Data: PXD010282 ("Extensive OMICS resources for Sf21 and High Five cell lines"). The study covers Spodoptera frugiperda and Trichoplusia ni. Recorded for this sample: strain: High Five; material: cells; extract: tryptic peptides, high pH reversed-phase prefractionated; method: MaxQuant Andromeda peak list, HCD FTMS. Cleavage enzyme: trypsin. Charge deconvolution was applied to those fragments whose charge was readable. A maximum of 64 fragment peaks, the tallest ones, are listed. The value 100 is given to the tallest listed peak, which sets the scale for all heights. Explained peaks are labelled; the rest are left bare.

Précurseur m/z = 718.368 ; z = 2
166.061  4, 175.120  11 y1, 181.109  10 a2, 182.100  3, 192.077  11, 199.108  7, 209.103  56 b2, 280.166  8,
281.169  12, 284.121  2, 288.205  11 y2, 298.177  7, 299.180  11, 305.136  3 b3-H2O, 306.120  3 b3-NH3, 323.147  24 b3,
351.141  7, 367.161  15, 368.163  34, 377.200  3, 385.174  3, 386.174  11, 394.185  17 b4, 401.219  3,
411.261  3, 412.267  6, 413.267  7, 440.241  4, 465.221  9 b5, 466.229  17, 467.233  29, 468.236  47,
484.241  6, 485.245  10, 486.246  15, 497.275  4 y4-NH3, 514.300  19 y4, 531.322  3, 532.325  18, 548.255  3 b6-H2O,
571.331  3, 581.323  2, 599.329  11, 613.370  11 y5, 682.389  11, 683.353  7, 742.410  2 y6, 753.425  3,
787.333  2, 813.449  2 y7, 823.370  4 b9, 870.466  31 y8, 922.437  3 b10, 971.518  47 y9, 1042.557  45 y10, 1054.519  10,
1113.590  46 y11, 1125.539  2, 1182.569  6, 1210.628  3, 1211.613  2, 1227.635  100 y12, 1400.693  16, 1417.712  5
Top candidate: AHNAATGAEVPELR
Probability: 0.99
Modifications: none | Theoretical neutral mass: 1434.7215 Da | Matched intensity: 54% | Taxon: Trichoplusia ni | Order not fixed by the main ion series: A1-H2, P11-E12